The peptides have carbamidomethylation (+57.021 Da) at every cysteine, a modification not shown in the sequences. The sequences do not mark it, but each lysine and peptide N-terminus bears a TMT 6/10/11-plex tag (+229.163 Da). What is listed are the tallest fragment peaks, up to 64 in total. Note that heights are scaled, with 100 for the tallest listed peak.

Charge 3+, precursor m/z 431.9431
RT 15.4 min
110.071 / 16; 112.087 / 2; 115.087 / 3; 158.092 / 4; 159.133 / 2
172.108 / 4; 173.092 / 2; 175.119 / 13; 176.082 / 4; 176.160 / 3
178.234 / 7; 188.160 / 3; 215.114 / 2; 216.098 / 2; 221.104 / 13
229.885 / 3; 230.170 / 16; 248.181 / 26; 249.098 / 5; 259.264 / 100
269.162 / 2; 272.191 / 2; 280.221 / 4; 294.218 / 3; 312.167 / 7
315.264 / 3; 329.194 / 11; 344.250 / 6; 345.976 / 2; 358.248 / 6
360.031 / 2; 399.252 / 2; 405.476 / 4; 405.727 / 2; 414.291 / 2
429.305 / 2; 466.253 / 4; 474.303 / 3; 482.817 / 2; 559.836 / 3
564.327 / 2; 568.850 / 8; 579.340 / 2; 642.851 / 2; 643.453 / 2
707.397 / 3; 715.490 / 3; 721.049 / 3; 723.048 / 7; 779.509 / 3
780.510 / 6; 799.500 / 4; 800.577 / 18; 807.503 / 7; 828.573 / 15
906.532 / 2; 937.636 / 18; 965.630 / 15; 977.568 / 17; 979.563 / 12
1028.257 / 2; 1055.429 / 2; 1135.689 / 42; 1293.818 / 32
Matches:
* KQLHPGR | 99%
Chemical formula: C52[13C]8H102N16[15N]2O13 | Error: -0.6 ppm | Share of listed intensity explained: 36% | Cleavages seen: 5 of 6 | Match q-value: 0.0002 | Protein: Phenylalanine--tRNA ligase beta subunit (pheT, P17922) | Measured neutral mass: 1292.807 Da | Stretches of unproven order: P5-G6
Peak annotations: 175.119 = y1; 329.194 = y3; 466.253 = y4; 579.340 = y5; 707.397 = y6; 294.218 = b1^2; 715.490 = b2; 358.248 = b2^2; 828.573 = b3; 965.630 = b4; 158.092 = y1-NH3; 215.114 = y2-NH3; 312.167 = y3-NH3; 800.577 = a3; 937.636 = a4; 1293.818 = precursor; 110.071 = immonium H; 112.087 = immonium R-NH3; 230.170 = cleaved tag

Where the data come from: This sample is of Bacillus subtilis PY79 origin. The sample: strain: PY79; material: mature spores; extract: high pH reversed-phase peptide fraction; fraction: 7. Proteins were cut into peptides with trypsin. Instrument = Orbitrap Fusion.